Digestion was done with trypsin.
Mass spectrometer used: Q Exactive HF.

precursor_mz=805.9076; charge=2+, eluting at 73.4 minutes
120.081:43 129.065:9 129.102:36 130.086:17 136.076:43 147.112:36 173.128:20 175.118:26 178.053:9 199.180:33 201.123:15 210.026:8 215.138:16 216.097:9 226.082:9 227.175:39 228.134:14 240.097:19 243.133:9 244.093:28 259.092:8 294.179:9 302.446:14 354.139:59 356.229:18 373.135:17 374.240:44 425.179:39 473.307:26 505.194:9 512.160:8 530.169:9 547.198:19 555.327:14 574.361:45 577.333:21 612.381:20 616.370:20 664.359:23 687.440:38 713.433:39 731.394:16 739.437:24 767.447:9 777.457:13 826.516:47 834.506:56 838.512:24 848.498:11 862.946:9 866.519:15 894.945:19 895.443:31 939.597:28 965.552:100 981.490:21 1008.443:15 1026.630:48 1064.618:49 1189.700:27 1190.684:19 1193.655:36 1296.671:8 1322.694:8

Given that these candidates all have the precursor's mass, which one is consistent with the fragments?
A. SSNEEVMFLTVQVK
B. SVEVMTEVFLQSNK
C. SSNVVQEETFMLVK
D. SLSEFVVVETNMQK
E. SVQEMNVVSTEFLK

A = SSNEEVMFLTVQVK. b and y ions matched in the spectrum: 11 for A, 1 for B, 2 for C, 2 for D and 2 for E.

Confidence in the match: 0.99
Matched peaks:
y8: 965.552
y7: 834.506
y9: 1064.618
y5: 574.361
y3: 374.240
imm. F: 120.081
y6: 687.440
y1: 147.112
y1-H2O: 129.102
y10: 1193.655
y4: 473.307
b5: 547.198
y3-H2O: 356.229
NEE internal: 373.135
y1-NH3: 130.086
b5-NH3: 530.169
y11: 1322.694